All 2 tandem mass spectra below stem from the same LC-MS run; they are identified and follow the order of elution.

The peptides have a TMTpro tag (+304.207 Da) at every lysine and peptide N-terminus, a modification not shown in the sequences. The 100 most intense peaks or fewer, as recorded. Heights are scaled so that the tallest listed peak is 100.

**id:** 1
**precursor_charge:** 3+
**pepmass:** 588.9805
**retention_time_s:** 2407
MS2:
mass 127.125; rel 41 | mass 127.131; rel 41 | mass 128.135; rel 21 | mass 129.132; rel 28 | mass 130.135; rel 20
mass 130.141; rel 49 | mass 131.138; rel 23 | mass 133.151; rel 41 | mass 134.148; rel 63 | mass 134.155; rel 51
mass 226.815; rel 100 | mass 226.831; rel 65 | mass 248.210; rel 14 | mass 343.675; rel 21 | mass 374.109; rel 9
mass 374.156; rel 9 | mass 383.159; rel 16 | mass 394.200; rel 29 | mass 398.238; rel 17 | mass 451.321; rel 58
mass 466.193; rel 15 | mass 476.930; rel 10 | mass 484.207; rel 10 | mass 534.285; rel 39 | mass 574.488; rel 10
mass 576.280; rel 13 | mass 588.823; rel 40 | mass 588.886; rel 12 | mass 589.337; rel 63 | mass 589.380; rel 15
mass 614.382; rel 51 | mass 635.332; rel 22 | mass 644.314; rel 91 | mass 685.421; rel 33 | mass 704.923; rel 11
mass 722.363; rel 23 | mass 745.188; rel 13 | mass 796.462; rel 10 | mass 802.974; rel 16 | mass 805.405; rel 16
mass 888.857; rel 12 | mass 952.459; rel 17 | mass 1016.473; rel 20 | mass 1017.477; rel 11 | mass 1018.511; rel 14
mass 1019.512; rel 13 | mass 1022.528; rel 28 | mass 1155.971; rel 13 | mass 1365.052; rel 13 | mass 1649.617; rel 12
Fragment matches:
reporter	127.125
reporter	127.131
reporter	128.135
reporter	129.132
reporter	130.135
reporter	130.141
reporter	131.138
reporter	133.151
reporter	134.148
reporter	134.155
y1	451.321
b3	534.285
y2	614.382
b4	635.332
y3	685.421
b5	722.363
y4-NH3	796.462
b6-H2O	805.405
b7	952.459
Best match: DGGTSTEQAYK [very high]

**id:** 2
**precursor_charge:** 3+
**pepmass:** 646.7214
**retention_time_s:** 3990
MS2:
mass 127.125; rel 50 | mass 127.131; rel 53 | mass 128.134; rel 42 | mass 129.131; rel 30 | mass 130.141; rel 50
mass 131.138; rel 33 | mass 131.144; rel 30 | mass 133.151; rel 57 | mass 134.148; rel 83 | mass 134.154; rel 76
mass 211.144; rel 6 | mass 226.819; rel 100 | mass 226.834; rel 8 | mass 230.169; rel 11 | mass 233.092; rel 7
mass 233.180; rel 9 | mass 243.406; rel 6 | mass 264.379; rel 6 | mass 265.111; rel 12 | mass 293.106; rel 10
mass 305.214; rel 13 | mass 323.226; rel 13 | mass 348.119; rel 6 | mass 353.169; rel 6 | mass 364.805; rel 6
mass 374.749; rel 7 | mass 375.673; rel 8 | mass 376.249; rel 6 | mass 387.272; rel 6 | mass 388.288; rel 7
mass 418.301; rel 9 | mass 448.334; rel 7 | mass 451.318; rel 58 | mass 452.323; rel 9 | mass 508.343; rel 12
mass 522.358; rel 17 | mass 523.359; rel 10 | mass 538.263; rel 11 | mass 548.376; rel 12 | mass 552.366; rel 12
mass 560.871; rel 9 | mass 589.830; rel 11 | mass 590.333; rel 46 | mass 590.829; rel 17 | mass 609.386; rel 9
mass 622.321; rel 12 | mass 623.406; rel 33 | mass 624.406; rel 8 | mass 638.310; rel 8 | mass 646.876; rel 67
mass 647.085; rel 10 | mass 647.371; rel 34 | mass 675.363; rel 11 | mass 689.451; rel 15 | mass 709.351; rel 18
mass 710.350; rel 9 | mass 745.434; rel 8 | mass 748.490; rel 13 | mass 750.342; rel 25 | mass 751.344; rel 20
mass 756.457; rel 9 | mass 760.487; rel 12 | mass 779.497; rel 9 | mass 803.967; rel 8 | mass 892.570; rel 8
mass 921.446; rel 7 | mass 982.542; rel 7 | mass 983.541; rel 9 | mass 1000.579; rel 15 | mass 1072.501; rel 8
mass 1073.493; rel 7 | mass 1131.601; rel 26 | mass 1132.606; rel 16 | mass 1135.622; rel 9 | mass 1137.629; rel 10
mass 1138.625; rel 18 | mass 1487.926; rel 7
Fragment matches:
reporter	127.125
reporter	127.131
reporter	128.134
reporter	129.131
reporter	130.141
reporter	131.138
reporter	131.144
reporter	133.151
reporter	134.148
reporter	134.154
intact tag	305.214
y4²⁺	374.749
b1	418.301
y1	451.318
y1 iso1	452.323
a3	548.376
y2	552.366
y9²⁺	589.830
b4	689.451
y4	748.490
b5	760.487
Best match: LASLAQSSGAPVTK [high]

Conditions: Digestion of the proteins employed trypsin. The mass spectrometer was Orbitrap Fusion Lumos.